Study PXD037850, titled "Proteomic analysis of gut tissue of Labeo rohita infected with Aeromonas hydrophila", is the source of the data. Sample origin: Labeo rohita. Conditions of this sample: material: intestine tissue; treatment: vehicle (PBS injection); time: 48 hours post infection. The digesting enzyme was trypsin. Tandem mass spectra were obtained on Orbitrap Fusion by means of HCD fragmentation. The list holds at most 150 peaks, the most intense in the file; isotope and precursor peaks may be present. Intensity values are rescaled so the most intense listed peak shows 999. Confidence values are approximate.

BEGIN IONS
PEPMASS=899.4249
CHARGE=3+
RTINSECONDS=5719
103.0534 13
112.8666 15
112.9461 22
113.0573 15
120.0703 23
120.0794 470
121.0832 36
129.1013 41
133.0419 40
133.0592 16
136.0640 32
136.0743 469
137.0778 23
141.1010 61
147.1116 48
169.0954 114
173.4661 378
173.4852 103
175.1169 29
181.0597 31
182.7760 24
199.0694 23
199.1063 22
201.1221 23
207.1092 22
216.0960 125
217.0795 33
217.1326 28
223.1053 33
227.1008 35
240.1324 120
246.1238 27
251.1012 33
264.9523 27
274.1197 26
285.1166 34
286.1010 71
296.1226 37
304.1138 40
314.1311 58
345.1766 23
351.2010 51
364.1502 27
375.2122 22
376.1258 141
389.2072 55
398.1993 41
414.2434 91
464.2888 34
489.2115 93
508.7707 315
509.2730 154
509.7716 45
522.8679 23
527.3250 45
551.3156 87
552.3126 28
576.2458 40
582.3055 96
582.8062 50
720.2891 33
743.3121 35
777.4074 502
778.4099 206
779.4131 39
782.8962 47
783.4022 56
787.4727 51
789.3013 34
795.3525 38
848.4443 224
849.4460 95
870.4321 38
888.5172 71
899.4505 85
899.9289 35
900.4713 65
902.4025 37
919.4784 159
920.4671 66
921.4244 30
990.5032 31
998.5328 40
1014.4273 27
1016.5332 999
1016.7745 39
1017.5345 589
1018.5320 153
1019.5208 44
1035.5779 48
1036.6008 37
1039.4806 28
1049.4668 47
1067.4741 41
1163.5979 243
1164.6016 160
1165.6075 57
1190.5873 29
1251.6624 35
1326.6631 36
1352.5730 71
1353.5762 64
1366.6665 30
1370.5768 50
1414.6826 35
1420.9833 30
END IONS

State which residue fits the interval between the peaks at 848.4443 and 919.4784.
The difference is 71.0341, which corresponds to alanine (A), residue mass 71.0371.

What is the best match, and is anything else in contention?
{"SQC[Carbamidomethyl]LSSGSLFTDSYFPAAPESLGFK": "firm"}

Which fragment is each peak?
120.08 -> imm(F), 121.08 -> imm(F) isotope, 129.10 -> y1-H2O+, 133.04 -> imm(C(cam)), 136.07 -> imm(Y), 137.08 -> imm(Y) isotope, 141.10 -> internal PA-CO, 147.11 -> y1+, 169.10 -> internal PA, 199.07 -> b2-NH3+, 199.11 -> internal PE-CO, 201.12 -> internal LS, 216.10 -> b2+, 217.08 -> internal TD, 223.11 -> internal SY-CO, 227.10 -> internal PE, 240.13 -> internal PAA, 246.12 -> internal C[Carbamidomethyl]L-CO, 251.10 -> internal SY, 274.12 -> internal C[Carbamidomethyl]L, 286.10 -> internal TDS-H2O, 296.12 -> internal PES-H2O, 304.11 -> internal TDS, 314.13 -> internal PES, 345.18 -> internal LSSG, 351.20 -> y3+, 364.15 -> internal FTD, 376.13 -> b3+, 389.21 -> y7++, 489.21 -> b4+, 508.77 -> y10++, 509.27 -> y10++ isotope, 509.77 -> y10++ 2nd isotope, 551.32 -> y5+, 576.25 -> b5+, 582.31 -> y11++, 582.81 -> y11++ isotope, 720.29 -> b7+, 777.41 -> y7+, 778.41 -> y7+ isotope, 779.41 -> y7+ 2nd isotope, 848.44 -> y8+, 849.45 -> y8+ isotope, 902.40 -> b9-H2O+, 919.48 -> y9+, 1016.53 -> y10+, 1017.53 -> y10+ isotope, 1018.53 -> y10+ 2nd isotope, 1039.48 -> a10+, 1049.47 -> b10-H2O+, 1067.47 -> b10+, 1163.60 -> y11+, 1164.60 -> y11+ isotope, 1165.61 -> y11+ 2nd isotope, 1326.66 -> y12+, 1352.57 -> b13-H2O+, 1353.58 -> b13-H2O+ isotope, 1370.58 -> b13+

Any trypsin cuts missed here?
No missed cleavages.

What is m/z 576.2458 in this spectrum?
At m/z 576.2458 the ion is b5+, which denotes the first 5 residues (SQCLS), charge 1+.

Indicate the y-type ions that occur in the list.
y1, y3, y5, y7, y8, y9, y10, y11 and y12.